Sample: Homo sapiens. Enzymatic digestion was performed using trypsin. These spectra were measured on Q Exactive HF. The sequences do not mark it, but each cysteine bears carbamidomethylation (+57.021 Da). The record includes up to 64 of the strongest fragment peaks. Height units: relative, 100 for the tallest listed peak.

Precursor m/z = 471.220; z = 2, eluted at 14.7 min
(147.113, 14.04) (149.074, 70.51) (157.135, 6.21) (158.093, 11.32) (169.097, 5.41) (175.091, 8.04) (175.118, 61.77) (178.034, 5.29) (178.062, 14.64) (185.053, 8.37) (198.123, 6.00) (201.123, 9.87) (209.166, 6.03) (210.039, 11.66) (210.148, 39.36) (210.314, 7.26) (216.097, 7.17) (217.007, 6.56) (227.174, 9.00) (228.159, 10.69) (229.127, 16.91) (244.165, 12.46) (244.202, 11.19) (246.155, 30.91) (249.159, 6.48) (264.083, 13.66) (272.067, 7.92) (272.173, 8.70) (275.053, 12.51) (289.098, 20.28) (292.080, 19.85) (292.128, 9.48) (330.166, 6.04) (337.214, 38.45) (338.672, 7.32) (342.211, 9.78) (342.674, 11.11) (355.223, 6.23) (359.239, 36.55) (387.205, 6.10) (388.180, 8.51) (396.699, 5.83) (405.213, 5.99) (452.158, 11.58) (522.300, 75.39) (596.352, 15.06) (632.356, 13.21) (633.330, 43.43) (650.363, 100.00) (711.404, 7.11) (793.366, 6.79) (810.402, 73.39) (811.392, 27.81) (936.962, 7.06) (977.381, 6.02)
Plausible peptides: {"MCQYLAR": 0.99}
Modified residues: only the fixed ones; Chemical formula: C39H64N12O11S2; Intensity explained: 54%; Source protein: Glycodelin (PAEP, P09466); Precursor neutral mass: 940.425 Da; Termini: one end was not made by the enzyme
Identified fragments:
y5: 650.363
y4: 522.300
y6: 810.402
y1: 175.118
y5-NH3: 633.330
y3: 359.239
y2: 246.155
int(CQ): 289.098
b2: 292.080
y2-NH3: 229.127
a2: 264.083
int(CQY): 452.158
y1-NH3: 158.093
y3-NH3: 342.211
int(QY): 292.128
y6-NH3: 793.366
int(QYL): 405.213